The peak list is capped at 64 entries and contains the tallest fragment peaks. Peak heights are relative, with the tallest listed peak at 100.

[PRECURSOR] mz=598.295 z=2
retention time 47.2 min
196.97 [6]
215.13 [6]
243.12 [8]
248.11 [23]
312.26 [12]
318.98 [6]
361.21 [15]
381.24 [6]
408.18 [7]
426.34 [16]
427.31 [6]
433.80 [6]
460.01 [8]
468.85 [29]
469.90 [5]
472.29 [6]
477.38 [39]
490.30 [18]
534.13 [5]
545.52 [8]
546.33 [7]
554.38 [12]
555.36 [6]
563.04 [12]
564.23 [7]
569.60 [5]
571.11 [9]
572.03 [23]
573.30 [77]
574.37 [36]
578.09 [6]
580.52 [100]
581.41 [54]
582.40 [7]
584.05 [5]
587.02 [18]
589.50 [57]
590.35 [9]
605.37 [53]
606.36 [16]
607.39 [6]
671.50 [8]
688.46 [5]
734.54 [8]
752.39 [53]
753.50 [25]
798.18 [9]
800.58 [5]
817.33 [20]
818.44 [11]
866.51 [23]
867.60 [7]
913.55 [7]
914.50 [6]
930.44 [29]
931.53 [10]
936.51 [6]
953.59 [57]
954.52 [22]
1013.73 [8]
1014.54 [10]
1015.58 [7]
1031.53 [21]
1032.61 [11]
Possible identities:
  ELSNFDEITK 99%
Modified residues: none
Molecular formula: C52H82N12O20
Calculated mass: 1194.5768 Da
Cleavages seen: 7 of 9
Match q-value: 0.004
From protein: Asparagine--tRNA ligase (asnS, A0A1M6A1A2)
Fragment ions: 573.30 (b5-H2O); 589.50 (parent-H2O++); 953.59 (y8); 752.39 (y6); 605.37 (y5); 477.38 (y8++); 574.37 (b5-H2O isotope); 930.44 (b8-H2O); 753.50 (y6 isotope); 866.51 (y7); 248.11 (y2); 954.52 (y8 isotope); 1031.53 (b9-H2O); 817.33 (b7-H2O); 490.30 (y4); 426.34 (b4-H2O); 606.36 (y5 isotope); 361.21 (y3); 312.26 (b3-H2O); 818.44 (b7-H2O isotope); 1032.61 (b9-H2O isotope); 931.53 (b8-H2O isotope); 243.12 (b2); 867.60 (y7 isotope); 936.51 (y8-NH3); 433.80 (y7++); 472.29 (y4-H2O); 215.13 (a2); 688.46 (b6-H2O)

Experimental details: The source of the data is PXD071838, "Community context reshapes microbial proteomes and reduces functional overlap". Proteins were digested with trypsin. The experiment used CID for fragmentation. Low-resolution MS/MS; allow 0.5 m/z on fragment masses.